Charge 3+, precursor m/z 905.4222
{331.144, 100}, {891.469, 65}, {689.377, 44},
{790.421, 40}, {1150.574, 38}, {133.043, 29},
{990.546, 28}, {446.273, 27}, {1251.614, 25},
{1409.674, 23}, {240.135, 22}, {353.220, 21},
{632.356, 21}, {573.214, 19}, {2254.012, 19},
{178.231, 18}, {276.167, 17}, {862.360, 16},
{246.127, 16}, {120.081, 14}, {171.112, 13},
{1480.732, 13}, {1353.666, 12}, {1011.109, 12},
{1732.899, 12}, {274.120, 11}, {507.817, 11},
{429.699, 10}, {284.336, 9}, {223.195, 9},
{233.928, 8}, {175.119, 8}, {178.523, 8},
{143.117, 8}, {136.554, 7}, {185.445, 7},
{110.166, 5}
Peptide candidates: {"AVC[Carbamidomethyl]LPSASDDFAAGTTC[Carbamidomethyl]VTTGWGLTR": 0.99}
Modified residues: carbamidomethylation on C3 and carbamidomethylation on C17
Elemental formula: C115H180N32O40S2
Theoretical neutral mass: 2713.2476 Da
Precursor error: -1.0 ppm
Explained intensity: 76%
Bond coverage: 14 of 25
Precursor neutral mass: 2713.245 Da
Order taken from the database: A1-V2, L4-A12, G14-T15, G23-L24
Peaks accounted for: 175.119 -> y1, 276.167 -> y2, 446.273 -> y4, 632.356 -> y5, 689.377 -> y6, 790.421 -> y7, 891.469 -> y8, 990.546 -> y9, 1150.574 -> y10, 1251.614 -> y11, 1409.674 -> y13, 1480.732 -> y14, 171.112 -> b2, 331.144 -> b3, 2254.012 -> y22-17, 143.117 -> a2, 246.127 -> int(C[Carbamidomethyl]L-28), 274.120 -> int(C[Carbamidomethyl]L), 573.214 -> int(PSASDD), 120.081 -> Imm-F, 133.043 -> Imm-C(cam)

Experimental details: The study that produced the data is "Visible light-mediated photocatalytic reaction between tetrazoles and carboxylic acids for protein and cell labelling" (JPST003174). The study develops a visible light-driven photocatalytic conversion of tetrazoles into nitrile imines that react with carboxylic acids in water, used to label carboxylic acid residues in proteins. Purified model proteins (bovine serum albumin, aldolase, chymotrypsinogen, glutathione S-transferase) and a control versus probe-treated sample were analysed by mass spectrometry to identify labelled sites. Cleavage enzyme: trypsin. MS2 fragmentation method: HCD.